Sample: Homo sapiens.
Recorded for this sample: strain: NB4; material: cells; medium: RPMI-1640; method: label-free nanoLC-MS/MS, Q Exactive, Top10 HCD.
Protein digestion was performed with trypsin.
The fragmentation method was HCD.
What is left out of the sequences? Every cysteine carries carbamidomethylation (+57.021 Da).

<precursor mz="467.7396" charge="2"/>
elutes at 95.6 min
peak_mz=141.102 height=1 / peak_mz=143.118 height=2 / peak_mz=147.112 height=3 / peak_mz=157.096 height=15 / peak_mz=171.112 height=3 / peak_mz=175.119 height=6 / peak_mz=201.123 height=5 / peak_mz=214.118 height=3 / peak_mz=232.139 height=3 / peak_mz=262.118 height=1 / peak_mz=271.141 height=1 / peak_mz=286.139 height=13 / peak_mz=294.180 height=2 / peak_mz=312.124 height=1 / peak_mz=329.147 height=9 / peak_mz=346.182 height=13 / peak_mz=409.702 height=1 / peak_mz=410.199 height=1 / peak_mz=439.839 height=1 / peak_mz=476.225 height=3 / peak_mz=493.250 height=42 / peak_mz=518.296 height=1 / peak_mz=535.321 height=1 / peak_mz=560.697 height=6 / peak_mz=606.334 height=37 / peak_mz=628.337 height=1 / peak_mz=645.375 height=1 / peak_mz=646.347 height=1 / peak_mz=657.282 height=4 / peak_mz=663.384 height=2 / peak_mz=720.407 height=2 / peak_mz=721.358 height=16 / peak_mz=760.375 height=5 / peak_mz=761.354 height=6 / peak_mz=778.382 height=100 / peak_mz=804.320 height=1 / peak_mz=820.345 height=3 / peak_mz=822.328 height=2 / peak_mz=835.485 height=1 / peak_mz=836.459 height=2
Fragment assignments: 157.096 (b1) | 175.119 (y1) | 214.118 (b2) | 232.139 (y2) | 262.118 (FN internal) | 286.139 (GDL internal) | 329.147 (b3) | 346.182 (y3) | 476.225 (y4-NH3) | 493.250 (y4) | 606.334 (y5) | 721.358 (y6) | 761.354 (y7-NH3) | 778.382 (y7)
Proposed peptide: (carb)-IGDLFNGR (99%)
PTMs: carbamylation on the N-terminus | Chemical formula: C40H63N13O13 | Calculated mass: 933.4668 Da | Share of listed intensity explained: 83% | Bonds covered: 7 of 7 | Order not fixed by the main ion series: none